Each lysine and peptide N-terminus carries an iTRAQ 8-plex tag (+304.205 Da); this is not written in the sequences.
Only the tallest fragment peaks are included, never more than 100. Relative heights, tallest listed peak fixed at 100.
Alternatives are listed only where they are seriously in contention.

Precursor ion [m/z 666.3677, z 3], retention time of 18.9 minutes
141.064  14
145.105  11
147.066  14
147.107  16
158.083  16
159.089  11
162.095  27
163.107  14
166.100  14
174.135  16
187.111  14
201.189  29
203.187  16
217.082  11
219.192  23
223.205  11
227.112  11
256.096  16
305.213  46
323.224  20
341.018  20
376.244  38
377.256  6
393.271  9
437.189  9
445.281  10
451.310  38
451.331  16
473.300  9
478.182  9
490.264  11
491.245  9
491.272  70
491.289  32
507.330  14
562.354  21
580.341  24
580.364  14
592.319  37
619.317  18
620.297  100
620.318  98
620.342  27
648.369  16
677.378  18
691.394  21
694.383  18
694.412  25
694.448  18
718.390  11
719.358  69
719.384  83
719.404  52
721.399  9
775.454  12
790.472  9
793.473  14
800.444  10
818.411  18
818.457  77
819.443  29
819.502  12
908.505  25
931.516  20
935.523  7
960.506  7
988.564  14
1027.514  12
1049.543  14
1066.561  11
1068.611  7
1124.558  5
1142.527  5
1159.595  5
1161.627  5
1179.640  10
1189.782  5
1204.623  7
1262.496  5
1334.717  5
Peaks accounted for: tag ion (305.21), b(1) (376.24), y(1) (451.31), b(2) (491.27), y(2)-H2O (562.35), y(2) (580.36), a(3) (592.32), b(3) (620.32), y(3)-NH3 (677.38), a(4) (691.39), y(3) (694.41), b(4) (719.38), y(4)-H2O (775.45), y(4) (793.47), b(5)-H2O (800.44), b(5) (818.46), y(5) (908.51), b(6) (931.52), b(7) (988.56), y(7)-NH3 (1049.54), y(7) (1066.56), y(8)-H2O (1161.63), y(8) (1179.64), b(9) (1204.62)
Likeliest peptide: ADEVVIGTDVNEK (secure)
Modifications: only the fixed ones; Elemental formula: C72[13C]14H145N21[15N]2O30; Bond coverage: 12 of 12; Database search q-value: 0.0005; Neutral mass: 1996.081 Da; Order taken from the database: none

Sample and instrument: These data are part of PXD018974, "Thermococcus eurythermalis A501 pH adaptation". The sample analysed here came from Thermococcus eurythermalis. Conditions of this sample: strain: A501; material: cells; medium: Thermococcales rich medium; time: mid-exponential phase; mixed conditions: pH 4, pH 7 (control), pH 9; genome: CP008887-CP008888. Proteins were proteolysed with trypsin. MS/MS acquired on TripleTOF 5600.